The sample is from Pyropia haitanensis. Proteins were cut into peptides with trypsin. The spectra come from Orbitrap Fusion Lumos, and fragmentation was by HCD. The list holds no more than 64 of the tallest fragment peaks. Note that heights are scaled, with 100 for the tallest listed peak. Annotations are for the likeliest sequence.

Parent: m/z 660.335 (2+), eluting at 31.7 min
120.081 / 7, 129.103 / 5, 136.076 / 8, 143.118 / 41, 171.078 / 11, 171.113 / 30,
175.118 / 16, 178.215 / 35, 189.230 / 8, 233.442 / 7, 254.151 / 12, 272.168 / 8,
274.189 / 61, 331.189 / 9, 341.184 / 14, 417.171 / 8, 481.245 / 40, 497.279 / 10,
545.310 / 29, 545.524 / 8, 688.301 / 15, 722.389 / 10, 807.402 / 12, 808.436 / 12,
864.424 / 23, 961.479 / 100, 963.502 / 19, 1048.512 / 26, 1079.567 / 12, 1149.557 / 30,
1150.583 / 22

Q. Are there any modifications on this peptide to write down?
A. Modifications to report: none.

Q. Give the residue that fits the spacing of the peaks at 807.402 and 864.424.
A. The difference is 57.022, which corresponds to glycine (G), residue mass 57.021.

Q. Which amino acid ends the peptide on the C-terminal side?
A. Arginine, R.

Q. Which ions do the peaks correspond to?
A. 175.118 y1 | 274.189 y2 | 545.310 y5 | 807.402 y7 | 864.424 y8 | 961.479 y9 | 481.245 y9^2+ | 1048.512 y10 | 1149.557 y11 | 171.113 b2 | 254.151 b3-H2O | 341.184 b4-H2O | 143.118 a2 | 120.081 imm. F

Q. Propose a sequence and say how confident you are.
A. AVTSPGFDVGDVR
Confidence: 0.99

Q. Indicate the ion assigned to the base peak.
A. The ion at m/z 961.479 is y9, corresponding to the last 9 residues (PGFDVGDVR), charge 1+.

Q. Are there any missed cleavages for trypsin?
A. There are none.

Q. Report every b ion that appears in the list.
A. b2.

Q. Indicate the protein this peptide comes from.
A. Uncharacterized protein (I4F81_006044, A0ACC3C034, Pyropia yezoensis), residues 257 to 269.